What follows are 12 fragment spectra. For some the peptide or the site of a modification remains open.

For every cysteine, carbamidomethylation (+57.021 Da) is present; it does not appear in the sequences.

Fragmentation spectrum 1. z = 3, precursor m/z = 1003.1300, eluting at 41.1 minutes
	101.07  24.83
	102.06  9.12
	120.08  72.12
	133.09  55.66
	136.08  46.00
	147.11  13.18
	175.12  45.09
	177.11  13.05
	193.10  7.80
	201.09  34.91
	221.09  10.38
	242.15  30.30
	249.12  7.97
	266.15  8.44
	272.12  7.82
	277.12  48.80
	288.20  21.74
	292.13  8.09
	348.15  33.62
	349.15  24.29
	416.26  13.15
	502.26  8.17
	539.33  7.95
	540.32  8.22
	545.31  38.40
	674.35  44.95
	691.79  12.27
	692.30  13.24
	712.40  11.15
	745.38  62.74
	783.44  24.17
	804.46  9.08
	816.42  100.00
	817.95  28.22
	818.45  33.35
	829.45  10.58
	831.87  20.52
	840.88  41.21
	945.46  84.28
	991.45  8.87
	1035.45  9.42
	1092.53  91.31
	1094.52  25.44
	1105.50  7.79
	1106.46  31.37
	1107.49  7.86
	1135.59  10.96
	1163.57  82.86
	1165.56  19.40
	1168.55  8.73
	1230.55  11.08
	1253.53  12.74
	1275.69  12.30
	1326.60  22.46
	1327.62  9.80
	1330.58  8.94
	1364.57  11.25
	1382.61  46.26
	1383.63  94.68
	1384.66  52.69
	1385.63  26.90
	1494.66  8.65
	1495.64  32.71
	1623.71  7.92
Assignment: EAFEAASREDFELQGYAFEAAEEQLR as its M+1 isotope
Reliability: fairly confident
Runners-up: none close
Calculated mass: 3005.3679 Da
Source protein: Beta-ureidopropionase (UPB1, Q9UBR1)
Order taken from the database: E1-A2, E4-E9, L13-Q14
Fragment annotation: 101.07 -> Imm-Q; 102.06 -> a(1); 120.08 -> Imm-F; 136.08 -> Imm-Y; 175.12 -> y(1); 193.10 -> int GY-CO; 201.09 -> b(2); 221.09 -> int GY; 242.15 -> int LQ; 249.12 -> int FE-CO; 272.12 -> int EAA; 277.12 -> int FE; 288.20 -> y(2); 292.13 -> int GYA; 348.15 -> b(3); 349.15 -> int QGY; 416.26 -> y(3); 545.31 -> y(4); 674.35 -> y(5); 691.79 -> b(12)++; 692.30 -> b(12)++ isotope; 745.38 -> y(6); 816.42 -> y(7); 831.87 -> b(15)-H2O++; 840.88 -> b(15)++; 945.46 -> y(8); 991.45 -> b(9); 1092.53 -> y(9); 1106.46 -> b(10); 1163.57 -> y(10); 1253.53 -> b(11); 1364.57 -> b(12)-H2O; 1382.61 -> b(12); 1383.63 -> y(12); 1494.66 -> y(13)-NH3; 1623.71 -> b(14)

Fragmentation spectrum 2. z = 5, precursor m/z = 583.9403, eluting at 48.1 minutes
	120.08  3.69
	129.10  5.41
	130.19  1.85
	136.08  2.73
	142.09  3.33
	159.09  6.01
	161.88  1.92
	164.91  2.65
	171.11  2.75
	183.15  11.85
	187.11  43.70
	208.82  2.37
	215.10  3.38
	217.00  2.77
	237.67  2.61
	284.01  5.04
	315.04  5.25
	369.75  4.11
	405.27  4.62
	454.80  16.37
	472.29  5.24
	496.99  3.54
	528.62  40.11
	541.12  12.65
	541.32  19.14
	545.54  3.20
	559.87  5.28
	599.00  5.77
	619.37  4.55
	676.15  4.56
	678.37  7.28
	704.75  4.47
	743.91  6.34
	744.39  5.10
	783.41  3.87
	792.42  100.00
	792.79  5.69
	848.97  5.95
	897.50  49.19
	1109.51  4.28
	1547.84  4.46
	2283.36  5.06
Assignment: DVPTKLVAKAVPLPMTVRGHWFLSPR
Reliability: fairly confident
Runners-up: none close
Calculated mass: 2914.6368 Da
Order taken from the database: D1-V2, P3-V11, T16-W21, L23-R26
Fragment annotation: 120.08 -> Imm-F; 159.09 -> Imm-W; 171.11 -> int VA; 187.11 -> a(2); 215.10 -> b(2); 472.29 -> y(4); 528.62 -> y(13)+++; 541.12 -> y(24)^5; 541.32 -> y(24)^5 isotope; 619.37 -> y(5); 678.37 -> y(11)++; 743.91 -> y(12)++; 783.41 -> y(13)-H2O++; 792.42 -> y(13)++; 848.97 -> y(14)++; 897.50 -> y(15)++

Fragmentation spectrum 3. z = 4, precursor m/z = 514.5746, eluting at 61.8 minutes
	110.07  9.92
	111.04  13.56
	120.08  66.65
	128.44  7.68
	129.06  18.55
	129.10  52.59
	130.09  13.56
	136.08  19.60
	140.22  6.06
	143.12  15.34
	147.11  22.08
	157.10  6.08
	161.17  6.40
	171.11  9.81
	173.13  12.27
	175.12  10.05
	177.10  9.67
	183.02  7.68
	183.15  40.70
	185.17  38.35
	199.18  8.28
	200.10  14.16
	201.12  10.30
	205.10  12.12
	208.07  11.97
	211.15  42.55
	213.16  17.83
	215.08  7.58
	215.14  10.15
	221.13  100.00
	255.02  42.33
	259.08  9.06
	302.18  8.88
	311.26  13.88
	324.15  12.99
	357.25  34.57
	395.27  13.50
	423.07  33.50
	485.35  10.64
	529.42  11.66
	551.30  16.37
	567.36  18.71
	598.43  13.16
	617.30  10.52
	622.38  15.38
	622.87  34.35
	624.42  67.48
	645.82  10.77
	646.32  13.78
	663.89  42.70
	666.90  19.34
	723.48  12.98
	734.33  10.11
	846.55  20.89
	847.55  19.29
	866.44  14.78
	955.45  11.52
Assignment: TKPIIAVAQSSLTFIKPLK
Reliability: fairly confident
Runners-up: none close
Calculated mass: 2054.2503 Da
Source protein: Abnormal spindle-like microcephaly-associated protein (ASPM, Q8IZT6)
Order taken from the database: T1-A6, A8-Q9, S10-L12, T13-F14, P17-L18
Fragment annotation: 120.08 -> Imm-F; 129.10 -> y(1)-H2O; 130.09 -> y(1)-NH3; 147.11 -> y(1); 357.25 -> y(3); 395.27 -> int PIIA; 485.35 -> y(4); 567.36 -> y(10)++; 598.43 -> y(5); 622.38 -> y(11)-H2O++; 622.87 -> y(11)-NH3++; 624.42 -> b(6); 723.48 -> b(7); 846.55 -> y(7)

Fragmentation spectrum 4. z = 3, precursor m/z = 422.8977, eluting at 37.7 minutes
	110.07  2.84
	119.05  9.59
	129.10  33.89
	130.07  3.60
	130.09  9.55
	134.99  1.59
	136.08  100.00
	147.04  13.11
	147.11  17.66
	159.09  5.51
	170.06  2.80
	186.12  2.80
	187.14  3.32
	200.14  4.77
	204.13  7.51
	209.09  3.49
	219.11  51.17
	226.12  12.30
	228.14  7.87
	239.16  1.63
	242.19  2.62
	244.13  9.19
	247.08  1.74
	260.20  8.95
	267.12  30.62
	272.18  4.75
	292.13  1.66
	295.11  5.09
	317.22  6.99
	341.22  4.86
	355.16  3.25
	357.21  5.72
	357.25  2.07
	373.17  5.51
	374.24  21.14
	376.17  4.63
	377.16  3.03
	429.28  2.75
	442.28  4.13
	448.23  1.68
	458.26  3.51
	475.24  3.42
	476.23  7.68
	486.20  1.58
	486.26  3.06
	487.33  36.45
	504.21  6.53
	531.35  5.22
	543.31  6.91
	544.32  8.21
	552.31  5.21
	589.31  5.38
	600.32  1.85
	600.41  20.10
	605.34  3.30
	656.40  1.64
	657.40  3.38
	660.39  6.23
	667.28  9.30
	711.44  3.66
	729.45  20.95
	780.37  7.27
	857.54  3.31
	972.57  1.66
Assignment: YMDKEIINLK
Reliability: confident
Runners-up: none close
Calculated mass: 1265.6690 Da
Source protein: Coiled-coil domain-containing protein 60 (CCDC60, Q8IWA6)
Order taken from the database: none
Fragment annotation: 129.10 -> y(1)-H2O; 130.09 -> y(1)-NH3; 136.08 -> Imm-Y; 147.11 -> y(1); 200.14 -> int IN-CO; 228.14 -> int IN; 242.19 -> y(2)-H2O; 244.13 -> int DK; 247.08 -> int MD; 260.20 -> y(2); 267.12 -> a(2); 295.11 -> b(2); 341.22 -> int IIN; 355.16 -> int DKE-H2O; 357.21 -> y(3)-NH3; 373.17 -> int DKE; 374.24 -> y(3); 429.28 -> y(7)++; 486.26 -> int DKEI; 487.33 -> y(4); 504.21 -> int MDKE; 552.31 -> y(9)++; 600.41 -> y(5); 667.28 -> b(5); 711.44 -> y(6)-H2O; 729.45 -> y(6); 857.54 -> y(7); 972.57 -> y(8)

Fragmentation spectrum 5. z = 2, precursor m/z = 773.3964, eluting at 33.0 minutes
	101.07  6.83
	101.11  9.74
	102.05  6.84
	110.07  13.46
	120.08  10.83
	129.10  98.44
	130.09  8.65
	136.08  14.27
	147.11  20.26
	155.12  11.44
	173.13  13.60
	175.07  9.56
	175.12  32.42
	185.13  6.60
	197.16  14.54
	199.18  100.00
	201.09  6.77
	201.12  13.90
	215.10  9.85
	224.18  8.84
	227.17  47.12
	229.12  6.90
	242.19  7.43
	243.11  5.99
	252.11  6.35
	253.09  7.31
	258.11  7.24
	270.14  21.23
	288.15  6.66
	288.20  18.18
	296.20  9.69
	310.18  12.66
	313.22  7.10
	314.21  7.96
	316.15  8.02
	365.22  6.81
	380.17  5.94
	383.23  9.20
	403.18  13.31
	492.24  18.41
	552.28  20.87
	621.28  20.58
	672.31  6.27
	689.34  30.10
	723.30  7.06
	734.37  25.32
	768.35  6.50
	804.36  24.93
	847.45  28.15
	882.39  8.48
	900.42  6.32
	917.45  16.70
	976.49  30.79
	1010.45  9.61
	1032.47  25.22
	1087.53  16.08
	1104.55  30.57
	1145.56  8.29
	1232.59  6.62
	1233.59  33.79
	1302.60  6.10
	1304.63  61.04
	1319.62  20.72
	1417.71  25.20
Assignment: no peptide assigned

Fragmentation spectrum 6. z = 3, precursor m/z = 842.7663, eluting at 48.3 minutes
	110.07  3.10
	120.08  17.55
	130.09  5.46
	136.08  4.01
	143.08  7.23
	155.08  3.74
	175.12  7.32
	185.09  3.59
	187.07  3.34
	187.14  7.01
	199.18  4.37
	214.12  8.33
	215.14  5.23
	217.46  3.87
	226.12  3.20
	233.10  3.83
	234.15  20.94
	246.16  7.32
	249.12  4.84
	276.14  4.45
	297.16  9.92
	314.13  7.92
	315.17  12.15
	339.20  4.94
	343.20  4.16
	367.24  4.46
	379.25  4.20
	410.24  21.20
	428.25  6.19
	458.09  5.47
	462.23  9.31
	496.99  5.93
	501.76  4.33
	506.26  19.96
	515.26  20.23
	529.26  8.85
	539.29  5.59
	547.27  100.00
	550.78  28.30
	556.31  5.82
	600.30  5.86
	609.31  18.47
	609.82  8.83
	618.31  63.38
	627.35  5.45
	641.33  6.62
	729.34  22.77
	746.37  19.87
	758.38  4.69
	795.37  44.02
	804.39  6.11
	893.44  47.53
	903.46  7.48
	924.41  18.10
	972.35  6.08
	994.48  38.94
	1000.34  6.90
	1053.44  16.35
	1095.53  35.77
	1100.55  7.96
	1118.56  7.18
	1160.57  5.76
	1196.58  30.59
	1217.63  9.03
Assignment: AAATLQAM[Oxidation]ATTAVLTTTFQAPTDSK
Reliability: confident
Runners-up: none close
Calculated mass: 2525.2683 Da
Source protein: MANSC domain-containing protein 1 (MANSC1, Q9H8J5)
Order taken from the database: M8-A12, P21-D23, S24-K25
Fragment annotation: 120.08 -> Imm-F; 130.09 -> y(1)-NH3; 143.08 -> b(2); 187.14 -> int TL-CO; 214.12 -> b(3); 215.14 -> int TL; 234.15 -> y(2); 249.12 -> int TF; 276.14 -> int FQ; 297.16 -> b(4)-H2O; 314.13 -> int PTD; 315.17 -> b(4); 343.20 -> int TLQ; 410.24 -> b(5)-H2O; 428.25 -> b(5); 529.26 -> y(5)-H2O; 539.29 -> b(6)-NH3; 547.27 -> y(5); 556.31 -> b(6); 600.30 -> y(6)-H2O; 618.31 -> y(6); 627.35 -> b(7); 729.34 -> y(7)-NH3; 746.37 -> y(7); 893.44 -> y(8); 994.48 -> y(9); 1095.53 -> y(10); 1100.55 -> b(12)-H2O; 1118.56 -> b(12); 1196.58 -> y(11); 1217.63 -> b(13)

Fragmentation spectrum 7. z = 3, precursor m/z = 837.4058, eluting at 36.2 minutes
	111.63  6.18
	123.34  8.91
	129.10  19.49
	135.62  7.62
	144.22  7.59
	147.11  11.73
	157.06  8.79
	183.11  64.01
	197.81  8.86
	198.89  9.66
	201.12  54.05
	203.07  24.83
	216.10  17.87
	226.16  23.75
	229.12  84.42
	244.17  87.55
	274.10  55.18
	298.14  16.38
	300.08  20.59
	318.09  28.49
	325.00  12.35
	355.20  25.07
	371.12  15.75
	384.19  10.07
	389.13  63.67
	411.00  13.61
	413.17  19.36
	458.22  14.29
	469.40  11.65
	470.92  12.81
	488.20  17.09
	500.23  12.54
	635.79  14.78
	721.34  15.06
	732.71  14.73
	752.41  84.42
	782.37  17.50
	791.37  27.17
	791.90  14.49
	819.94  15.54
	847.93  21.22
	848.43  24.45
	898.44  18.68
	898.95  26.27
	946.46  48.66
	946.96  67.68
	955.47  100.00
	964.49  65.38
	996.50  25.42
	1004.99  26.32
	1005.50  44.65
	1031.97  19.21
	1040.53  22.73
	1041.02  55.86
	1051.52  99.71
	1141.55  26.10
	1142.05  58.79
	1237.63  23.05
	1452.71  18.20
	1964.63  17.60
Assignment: LDSDAVNTIESQSVSPDHNKEPK
Reliability: confident
Runners-up: none close
Calculated mass: 2509.1932 Da
Source protein: tRNA dimethylallyltransferase (TRIT1, Q9H3H1)
Order taken from the database: L1-D2, S3-D4, S11-Q12, S13-V14, P16-D17, H18-E21
Fragment annotation: 129.10 -> y(1)-H2O; 147.11 -> y(1); 201.12 -> a(2); 203.07 -> int DS; 216.10 -> int NT; 226.16 -> y(2)-H2O; 229.12 -> b(2); 244.17 -> y(2); 274.10 -> int SDA; 298.14 -> b(3)-H2O; 300.08 -> int DSD-H2O; 318.09 -> int DSD; 355.20 -> y(3)-H2O; 389.13 -> int DSDA; 413.17 -> b(4)-H2O; 458.22 -> int NTIE; 752.41 -> y(6); 782.37 -> y(14)-H2O++; 791.37 -> y(14)++; 847.93 -> y(15)++; 848.43 -> y(15)++ isotope; 898.44 -> y(16)++; 946.46 -> y(8)-H2O; 946.96 -> y(17)-NH3++; 955.47 -> y(17)++; 964.49 -> y(8); 996.50 -> y(18)-NH3++; 1004.99 -> y(18)++; 1040.53 -> y(19)++; 1041.02 -> y(19)++ isotope; 1051.52 -> y(9); 1141.55 -> y(21)++; 1142.05 -> y(21)++ isotope; 1237.63 -> y(11); 1452.71 -> y(13)

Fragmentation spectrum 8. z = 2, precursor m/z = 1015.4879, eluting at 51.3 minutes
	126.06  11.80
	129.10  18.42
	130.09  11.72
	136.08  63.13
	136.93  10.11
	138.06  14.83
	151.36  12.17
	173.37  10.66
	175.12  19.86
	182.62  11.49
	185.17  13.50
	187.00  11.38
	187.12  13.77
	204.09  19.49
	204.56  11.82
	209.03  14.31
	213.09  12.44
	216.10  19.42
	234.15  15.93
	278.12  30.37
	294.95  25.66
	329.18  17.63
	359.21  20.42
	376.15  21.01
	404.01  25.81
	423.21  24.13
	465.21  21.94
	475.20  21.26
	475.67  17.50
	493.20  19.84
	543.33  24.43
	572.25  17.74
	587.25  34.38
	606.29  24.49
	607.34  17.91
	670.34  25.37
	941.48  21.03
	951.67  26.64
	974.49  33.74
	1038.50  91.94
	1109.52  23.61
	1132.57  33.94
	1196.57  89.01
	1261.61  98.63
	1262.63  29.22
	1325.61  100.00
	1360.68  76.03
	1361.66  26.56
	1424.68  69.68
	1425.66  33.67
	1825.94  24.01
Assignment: YNNTLVESASTQDALTM[Oxidation]R
Reliability: confident
Runners-up: none close
Calculated mass: 2028.9422 Da
Source protein: Tumor necrosis factor receptor superfamily member 19 (TNFRSF19, Q9NS68)
Order taken from the database: Y1-N2, N3-T4, S10-D13, A14-L15, T16-M17
Fragment annotation: 136.08 -> Imm-Y; 175.12 -> y(1); 216.10 -> int NT; 278.12 -> b(2); 329.18 -> int NTL; 359.21 -> y(3)-CH4SO; 423.21 -> y(3); 475.20 -> b(4)-H2O; 493.20 -> b(4); 543.33 -> y(5)-CH4SO; 606.29 -> b(5); 607.34 -> y(5); 1038.50 -> y(9); 1109.52 -> y(10); 1132.57 -> y(11)-CH4SO; 1196.57 -> y(11); 1261.61 -> y(12)-CH4SO; 1325.61 -> y(12); 1360.68 -> y(13)-CH4SO; 1424.68 -> y(13)

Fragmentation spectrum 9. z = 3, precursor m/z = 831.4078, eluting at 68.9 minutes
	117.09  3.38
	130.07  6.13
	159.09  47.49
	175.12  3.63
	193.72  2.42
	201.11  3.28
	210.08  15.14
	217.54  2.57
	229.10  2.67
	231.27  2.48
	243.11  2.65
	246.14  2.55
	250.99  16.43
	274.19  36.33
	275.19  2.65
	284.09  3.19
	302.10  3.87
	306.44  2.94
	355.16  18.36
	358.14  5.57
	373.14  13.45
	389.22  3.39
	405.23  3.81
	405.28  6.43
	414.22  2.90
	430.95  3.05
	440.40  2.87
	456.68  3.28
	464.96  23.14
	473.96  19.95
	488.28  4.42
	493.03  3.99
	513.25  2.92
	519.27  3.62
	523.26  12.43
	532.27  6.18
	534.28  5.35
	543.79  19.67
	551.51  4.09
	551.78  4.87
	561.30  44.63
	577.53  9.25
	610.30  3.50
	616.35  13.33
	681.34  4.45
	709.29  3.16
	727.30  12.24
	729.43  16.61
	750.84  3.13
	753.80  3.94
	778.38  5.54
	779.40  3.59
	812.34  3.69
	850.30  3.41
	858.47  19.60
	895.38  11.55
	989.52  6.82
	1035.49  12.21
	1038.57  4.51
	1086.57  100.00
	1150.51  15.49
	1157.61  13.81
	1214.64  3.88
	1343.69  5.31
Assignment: NGEAPGAEPAPSAWAPMELQVDVR
Reliability: fairly confident
Runners-up: none close
Calculated mass: 2491.1802 Da
Source protein: Killer cell lectin-like receptor subfamily G member 2 (KLRG2, A4D1S0)
Order taken from the database: N1-A13
Fragment annotation: 159.09 -> Imm-W; 175.12 -> y(1); 201.11 -> int PM-CO; 229.10 -> int PM; 274.19 -> y(2); 284.09 -> b(3)-NH3; 355.16 -> int GEAP; 358.14 -> int PME; 389.22 -> y(3); 488.28 -> y(4); 513.25 -> int PSAWA; 523.26 -> int PGAEPA; 543.79 -> y(9)++; 610.30 -> int PAPSAW; 616.35 -> y(5); 709.29 -> b(8)-NH3; 729.43 -> y(6); 858.47 -> y(7); 989.52 -> y(8); 1086.57 -> y(9); 1157.61 -> y(10); 1343.69 -> y(11)

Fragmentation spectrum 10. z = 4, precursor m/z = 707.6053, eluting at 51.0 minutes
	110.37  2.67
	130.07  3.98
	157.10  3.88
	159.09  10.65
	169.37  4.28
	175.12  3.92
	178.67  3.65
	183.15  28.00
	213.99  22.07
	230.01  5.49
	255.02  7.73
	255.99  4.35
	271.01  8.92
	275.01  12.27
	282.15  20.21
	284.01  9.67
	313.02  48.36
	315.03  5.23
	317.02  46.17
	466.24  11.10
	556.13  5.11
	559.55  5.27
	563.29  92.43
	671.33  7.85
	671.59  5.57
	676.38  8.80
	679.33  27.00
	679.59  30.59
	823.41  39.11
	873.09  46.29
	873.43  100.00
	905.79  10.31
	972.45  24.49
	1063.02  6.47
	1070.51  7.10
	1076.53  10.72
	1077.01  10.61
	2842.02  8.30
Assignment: LPPDRVGANFDHSSRTSAGWLPSFGR
Reliability: tentative
Runners-up: none close
Fragment annotation: 159.09 -> Imm-W; 175.12 -> y(1); 183.15 -> a(2); 282.15 -> y(5)++; 466.24 -> y(4); 563.29 -> y(5); 676.38 -> y(6); 679.33 -> y(25)++++; 679.59 -> y(25)++++ isotope; 823.41 -> y(15)++; 873.09 -> y(24)+++; 873.43 -> y(24)+++ isotope; 1076.53 -> b(20)++

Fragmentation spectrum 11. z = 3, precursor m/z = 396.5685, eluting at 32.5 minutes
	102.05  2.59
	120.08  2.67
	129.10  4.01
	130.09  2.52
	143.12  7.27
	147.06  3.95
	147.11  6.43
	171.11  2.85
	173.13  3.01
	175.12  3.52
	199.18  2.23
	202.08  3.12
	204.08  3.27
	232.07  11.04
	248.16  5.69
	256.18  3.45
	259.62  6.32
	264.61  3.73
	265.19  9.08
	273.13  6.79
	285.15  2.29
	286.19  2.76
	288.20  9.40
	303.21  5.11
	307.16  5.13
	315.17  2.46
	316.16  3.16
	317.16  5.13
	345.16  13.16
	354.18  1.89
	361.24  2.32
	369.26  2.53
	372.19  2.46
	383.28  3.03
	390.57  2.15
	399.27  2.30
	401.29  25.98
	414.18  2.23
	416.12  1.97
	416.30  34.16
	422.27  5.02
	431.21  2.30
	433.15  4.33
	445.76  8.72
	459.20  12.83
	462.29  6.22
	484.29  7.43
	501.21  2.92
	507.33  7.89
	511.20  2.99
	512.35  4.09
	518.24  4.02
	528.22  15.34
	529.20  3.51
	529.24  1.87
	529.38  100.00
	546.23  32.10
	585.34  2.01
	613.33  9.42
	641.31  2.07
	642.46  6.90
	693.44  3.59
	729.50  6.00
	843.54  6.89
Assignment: [Carbamyl]-MGINSILLRK
Reliability: confident
Runners-up: none close
Calculated mass: 1186.6856 Da
Source protein: Novel acetylcholine receptor chaperone (TMEM35A, Q53FP2)
Order taken from the database: none
Fragment annotation: 129.10 -> y(1)-H2O; 130.09 -> y(1)-NH3; 143.12 -> int GI-CO; 147.06 -> a(1); 147.11 -> y(1); 171.11 -> int GI; 202.08 -> int NS; 204.08 -> a(2); 232.07 -> b(2); 265.19 -> y(4)++; 285.15 -> int GIN; 286.19 -> y(2)-NH3; 303.21 -> y(2); 315.17 -> int INS; 317.16 -> a(3); 345.16 -> b(3); 372.19 -> int GINS; 383.28 -> int LLR; 390.57 -> p-H2O+++; 399.27 -> y(3)-NH3; 416.30 -> y(3); 422.27 -> y(7)++; 431.21 -> a(4); 459.20 -> b(4); 507.33 -> y(9)++; 512.35 -> y(4)-NH3; 518.24 -> a(5); 528.22 -> b(5)-H2O; 529.38 -> y(4); 546.23 -> b(5); 641.31 -> b(6)-H2O; 642.46 -> y(5); 729.50 -> y(6); 843.54 -> y(7)

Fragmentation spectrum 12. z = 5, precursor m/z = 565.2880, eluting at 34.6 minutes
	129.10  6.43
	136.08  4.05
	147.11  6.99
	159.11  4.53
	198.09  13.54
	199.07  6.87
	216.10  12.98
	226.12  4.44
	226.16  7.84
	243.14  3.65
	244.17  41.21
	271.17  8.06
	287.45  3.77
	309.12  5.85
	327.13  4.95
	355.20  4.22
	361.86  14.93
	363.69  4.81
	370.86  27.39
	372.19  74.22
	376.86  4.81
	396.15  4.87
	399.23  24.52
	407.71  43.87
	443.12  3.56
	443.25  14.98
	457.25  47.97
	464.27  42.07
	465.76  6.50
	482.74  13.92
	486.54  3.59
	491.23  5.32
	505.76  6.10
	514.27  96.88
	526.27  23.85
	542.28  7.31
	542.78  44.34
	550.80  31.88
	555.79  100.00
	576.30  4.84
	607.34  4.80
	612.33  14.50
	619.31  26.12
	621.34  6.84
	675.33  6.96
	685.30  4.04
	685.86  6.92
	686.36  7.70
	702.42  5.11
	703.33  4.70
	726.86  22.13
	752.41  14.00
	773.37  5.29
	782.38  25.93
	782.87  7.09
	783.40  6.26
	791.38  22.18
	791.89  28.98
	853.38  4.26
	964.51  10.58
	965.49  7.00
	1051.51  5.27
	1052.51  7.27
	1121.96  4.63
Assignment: RRLDSDAVNTIESQSVSPDHNKEPK
Reliability: confident
Runners-up: none close
Calculated mass: 2821.3955 Da
Source protein: tRNA dimethylallyltransferase (TRIT1, Q9H3H1)
Order taken from the database: R1-D4, S5-D6, S13-Q14, S15-V16, P18-D19, H20-E23
Fragment annotation: 129.10 -> y(1)-H2O; 147.11 -> y(1); 198.09 -> int NT-H2O; 216.10 -> int NT; 226.16 -> y(2)-H2O; 243.14 -> int IE; 244.17 -> y(2); 271.17 -> b(4)++; 355.20 -> y(3)-H2O; 363.69 -> b(6)-NH3++; 372.19 -> b(6)++; 376.86 -> b(10)+++; 407.71 -> b(7)++; 457.25 -> b(8)++; 482.74 -> y(8)++; 505.76 -> b(9)-NH3++; 514.27 -> b(9)++; 526.27 -> y(9)++; 555.79 -> b(10)-H2O++; 612.33 -> b(11)-H2O++; 619.31 -> y(11)++; 621.34 -> b(11)++; 685.86 -> b(12)++; 686.36 -> b(12)++ isotope; 726.86 -> y(13)++; 752.41 -> y(6); 782.38 -> y(14)-H2O++; 782.87 -> y(14)-NH3++; 791.38 -> y(14)++; 791.89 -> y(14)++ isotope; 1051.51 -> y(9)

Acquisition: This one is from Homo sapiens. Proteins were digested with trypsin. Fragmentation type: HCD.